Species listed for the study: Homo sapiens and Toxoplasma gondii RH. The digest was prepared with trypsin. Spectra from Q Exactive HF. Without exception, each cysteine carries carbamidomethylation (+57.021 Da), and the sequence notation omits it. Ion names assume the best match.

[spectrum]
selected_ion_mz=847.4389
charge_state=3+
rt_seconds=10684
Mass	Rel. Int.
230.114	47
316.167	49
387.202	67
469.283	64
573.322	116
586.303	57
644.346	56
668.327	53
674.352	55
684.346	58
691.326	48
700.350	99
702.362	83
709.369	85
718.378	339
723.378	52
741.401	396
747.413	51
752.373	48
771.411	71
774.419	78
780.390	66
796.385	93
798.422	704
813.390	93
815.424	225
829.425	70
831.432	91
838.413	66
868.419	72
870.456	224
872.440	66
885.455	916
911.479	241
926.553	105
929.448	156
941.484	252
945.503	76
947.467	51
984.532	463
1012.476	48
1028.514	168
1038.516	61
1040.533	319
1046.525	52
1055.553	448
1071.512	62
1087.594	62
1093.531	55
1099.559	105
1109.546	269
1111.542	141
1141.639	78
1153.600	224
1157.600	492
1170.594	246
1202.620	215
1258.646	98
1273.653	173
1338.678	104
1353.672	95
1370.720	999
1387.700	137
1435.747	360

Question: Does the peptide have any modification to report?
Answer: No modification to report.

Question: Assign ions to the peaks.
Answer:
230.11 → b2
316.17 → int PAF
387.20 → int APAF
644.35 → y6
668.33 → b8
741.40 → y7
798.42 → y8
868.42 → y9-NH3
885.46 → y9
929.45 → b11
984.53 → y10
1028.51 → b12
1055.55 → y11
1099.56 → b13
1170.59 → b14
1202.62 → y12
1273.65 → y13
1338.68 → b16
1353.67 → y14-NH3
1370.72 → y14

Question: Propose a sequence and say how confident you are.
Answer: TQPAAGAAFGGVAAPAFAVSGPGLNANR
Estimated confidence: 0.99
Other possibilities: none

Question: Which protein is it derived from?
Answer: ENTH domain-containing protein (TGRH88_040340, A0A7J6JZI2, Toxoplasma gondii), residues 491 to 518.

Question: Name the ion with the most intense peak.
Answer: mz=1370.720; ion=y14; description=the last 14 residues (PAFAVSGPGLNANR), charge 1+